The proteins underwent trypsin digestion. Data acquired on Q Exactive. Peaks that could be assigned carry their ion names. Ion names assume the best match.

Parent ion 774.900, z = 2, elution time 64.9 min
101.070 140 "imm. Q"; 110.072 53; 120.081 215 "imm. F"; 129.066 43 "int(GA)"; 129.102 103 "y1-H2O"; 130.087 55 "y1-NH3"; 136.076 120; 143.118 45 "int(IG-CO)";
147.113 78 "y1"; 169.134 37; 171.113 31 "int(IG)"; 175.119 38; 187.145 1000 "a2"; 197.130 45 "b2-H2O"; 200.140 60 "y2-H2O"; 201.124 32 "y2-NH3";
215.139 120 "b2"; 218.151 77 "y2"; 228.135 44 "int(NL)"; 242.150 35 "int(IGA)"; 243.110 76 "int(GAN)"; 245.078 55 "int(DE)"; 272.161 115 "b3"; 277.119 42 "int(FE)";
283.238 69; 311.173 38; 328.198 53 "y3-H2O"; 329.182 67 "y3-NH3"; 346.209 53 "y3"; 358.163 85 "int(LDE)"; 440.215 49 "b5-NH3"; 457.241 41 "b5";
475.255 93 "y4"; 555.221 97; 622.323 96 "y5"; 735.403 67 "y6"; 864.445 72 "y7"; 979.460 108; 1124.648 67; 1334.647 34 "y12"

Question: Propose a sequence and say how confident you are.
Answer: TIGANLDELFEQAK
Posterior probability: 0.99

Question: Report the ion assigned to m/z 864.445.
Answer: You are looking at y7 at m/z 864.445, which corresponds to the last 7 residues (ELFEQAK), charge 1+.

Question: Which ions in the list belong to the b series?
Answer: b2, b3 and b5.

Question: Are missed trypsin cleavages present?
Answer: There are none.